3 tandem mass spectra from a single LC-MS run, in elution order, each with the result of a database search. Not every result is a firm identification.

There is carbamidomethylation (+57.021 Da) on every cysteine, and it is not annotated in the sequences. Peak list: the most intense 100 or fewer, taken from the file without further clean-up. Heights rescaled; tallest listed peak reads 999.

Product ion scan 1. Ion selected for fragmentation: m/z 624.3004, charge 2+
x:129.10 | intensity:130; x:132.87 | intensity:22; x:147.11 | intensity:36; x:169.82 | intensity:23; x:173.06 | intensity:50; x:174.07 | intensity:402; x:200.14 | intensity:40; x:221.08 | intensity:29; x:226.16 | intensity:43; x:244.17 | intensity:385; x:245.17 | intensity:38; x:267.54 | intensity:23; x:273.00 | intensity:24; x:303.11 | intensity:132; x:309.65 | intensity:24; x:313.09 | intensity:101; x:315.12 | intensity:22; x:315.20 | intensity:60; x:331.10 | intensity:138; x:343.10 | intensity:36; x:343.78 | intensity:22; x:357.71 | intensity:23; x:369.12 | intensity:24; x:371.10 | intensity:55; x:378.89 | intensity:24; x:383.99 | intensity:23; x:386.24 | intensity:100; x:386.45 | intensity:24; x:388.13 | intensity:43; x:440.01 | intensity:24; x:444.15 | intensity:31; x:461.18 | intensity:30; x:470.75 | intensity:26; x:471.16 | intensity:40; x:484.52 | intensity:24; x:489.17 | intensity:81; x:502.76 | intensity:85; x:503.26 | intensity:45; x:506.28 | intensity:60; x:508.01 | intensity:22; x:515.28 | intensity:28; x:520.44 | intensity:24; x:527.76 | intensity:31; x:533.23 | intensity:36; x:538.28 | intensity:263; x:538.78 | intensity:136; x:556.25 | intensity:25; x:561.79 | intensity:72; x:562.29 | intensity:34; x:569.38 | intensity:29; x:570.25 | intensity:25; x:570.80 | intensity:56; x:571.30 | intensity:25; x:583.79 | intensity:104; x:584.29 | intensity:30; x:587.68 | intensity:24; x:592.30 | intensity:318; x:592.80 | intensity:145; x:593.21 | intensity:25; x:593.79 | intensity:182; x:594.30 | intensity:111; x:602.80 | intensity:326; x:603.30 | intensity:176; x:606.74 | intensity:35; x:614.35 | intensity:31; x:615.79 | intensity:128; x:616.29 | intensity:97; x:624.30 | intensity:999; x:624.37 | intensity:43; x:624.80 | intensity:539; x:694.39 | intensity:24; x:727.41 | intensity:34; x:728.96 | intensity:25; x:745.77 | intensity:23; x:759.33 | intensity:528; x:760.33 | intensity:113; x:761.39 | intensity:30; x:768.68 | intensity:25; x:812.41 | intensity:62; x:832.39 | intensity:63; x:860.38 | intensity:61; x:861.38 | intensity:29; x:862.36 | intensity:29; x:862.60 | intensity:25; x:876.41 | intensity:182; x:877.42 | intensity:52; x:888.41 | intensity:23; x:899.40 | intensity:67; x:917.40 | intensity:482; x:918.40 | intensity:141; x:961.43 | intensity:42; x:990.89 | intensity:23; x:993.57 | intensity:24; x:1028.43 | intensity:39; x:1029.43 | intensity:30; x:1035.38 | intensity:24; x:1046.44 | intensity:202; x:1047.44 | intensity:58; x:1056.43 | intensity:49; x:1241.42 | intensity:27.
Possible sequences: unknown

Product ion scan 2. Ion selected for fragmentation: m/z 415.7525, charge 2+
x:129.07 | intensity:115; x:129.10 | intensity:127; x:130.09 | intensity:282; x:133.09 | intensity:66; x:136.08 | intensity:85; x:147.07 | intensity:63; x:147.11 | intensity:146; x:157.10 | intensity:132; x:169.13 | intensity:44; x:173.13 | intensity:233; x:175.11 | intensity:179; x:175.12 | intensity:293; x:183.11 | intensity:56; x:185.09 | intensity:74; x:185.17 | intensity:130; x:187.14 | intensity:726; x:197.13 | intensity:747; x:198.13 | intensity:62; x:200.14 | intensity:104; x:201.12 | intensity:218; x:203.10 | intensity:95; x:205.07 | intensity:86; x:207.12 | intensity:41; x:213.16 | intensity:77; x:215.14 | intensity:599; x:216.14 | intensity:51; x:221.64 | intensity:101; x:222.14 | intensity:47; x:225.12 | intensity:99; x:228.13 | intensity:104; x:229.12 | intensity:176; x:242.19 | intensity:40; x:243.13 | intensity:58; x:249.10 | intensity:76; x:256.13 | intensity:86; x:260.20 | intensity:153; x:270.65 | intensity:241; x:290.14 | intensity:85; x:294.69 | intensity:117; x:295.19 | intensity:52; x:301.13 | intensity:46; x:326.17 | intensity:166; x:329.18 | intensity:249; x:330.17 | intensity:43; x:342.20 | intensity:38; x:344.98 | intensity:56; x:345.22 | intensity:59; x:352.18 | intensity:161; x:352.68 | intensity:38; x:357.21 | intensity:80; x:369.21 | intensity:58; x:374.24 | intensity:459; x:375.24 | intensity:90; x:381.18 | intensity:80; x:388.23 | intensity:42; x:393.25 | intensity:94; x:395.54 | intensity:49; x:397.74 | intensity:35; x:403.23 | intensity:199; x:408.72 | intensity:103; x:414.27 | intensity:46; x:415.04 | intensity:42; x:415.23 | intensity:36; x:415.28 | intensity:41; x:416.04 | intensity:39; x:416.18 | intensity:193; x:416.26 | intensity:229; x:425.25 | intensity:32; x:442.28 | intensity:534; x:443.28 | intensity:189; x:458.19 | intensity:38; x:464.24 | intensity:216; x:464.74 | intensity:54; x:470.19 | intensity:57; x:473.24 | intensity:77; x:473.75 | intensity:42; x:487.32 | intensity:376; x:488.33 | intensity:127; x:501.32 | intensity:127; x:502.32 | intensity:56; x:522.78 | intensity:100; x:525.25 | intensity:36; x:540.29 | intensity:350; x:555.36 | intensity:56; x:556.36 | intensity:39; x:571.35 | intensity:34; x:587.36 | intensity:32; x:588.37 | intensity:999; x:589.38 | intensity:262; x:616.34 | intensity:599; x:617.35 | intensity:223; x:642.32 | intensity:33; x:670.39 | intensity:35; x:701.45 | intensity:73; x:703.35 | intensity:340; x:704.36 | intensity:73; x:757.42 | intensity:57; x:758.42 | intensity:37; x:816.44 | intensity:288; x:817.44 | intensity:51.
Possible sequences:
#1 EITLNIK, probability 98%
Mods: none
From protein: Small ribosomal subunit protein uS13 (rpsM, Q3ZZP9)
Location: 73-79
Peak identities: 147.11 (y1), 260.20 (y2), 374.24 (y3), 487.32 (y4), 588.37 (y5), 294.69 (y5^2), 243.13 (b2), 129.10 (y1-18), 130.09 (y1-17), 242.19 (y2-18), 357.21 (y3-17), 571.35 (y5-17), 225.12 (b2-18), 326.17 (b3-18), 215.14 (a2), 329.18 (internal TLN), 216.14 (a2 13C), 295.19 (y5^2 13C), 375.24 (y3 13C), 488.33 (y4 13C), 589.38 (y5 13C)
Probably co-isolated: TTVELYHLDR [z=3] - 175.12 (y1), 203.10 (b2), 290.14 (y2), 403.23 (y3), 540.29 (y4), 703.35 (y5), 816.44 (y6)

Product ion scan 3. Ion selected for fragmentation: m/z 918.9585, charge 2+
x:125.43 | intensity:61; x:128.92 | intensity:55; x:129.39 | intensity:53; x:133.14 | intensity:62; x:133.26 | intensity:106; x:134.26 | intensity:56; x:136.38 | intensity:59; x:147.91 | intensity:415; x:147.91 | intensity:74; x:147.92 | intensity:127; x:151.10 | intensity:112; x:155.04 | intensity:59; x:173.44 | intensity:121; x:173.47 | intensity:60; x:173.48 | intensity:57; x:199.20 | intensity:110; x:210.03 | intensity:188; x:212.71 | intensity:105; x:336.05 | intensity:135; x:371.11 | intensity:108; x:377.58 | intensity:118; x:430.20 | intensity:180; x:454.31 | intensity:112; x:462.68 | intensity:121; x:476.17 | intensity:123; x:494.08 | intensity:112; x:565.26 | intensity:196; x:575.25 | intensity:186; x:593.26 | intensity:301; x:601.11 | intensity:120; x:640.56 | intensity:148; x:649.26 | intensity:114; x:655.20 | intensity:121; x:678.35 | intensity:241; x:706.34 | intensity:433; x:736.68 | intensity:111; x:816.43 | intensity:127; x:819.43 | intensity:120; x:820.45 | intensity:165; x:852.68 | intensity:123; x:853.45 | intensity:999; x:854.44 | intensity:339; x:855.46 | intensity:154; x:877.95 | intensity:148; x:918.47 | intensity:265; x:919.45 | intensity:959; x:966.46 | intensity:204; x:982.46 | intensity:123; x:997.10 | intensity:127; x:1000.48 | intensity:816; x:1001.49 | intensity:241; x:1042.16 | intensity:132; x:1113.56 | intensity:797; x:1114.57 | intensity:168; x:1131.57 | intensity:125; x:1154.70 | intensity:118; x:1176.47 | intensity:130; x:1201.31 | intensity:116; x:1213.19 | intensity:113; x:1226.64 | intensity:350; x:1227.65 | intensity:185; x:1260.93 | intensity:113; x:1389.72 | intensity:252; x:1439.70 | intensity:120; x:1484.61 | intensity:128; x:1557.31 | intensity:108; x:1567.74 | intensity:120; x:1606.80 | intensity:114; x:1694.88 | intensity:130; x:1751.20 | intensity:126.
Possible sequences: no confident match

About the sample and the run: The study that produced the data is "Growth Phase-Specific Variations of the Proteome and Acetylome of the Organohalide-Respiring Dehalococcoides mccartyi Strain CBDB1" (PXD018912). Source organism: Dehalococcoides mccartyi CBDB1. Recorded for this sample: strain: CBDB1; material: cells; medium: carbonate-buffered synthetic medium with acetate, hydrogen and 1,2,3-trichlorobenzene. Cleavage enzyme: trypsin.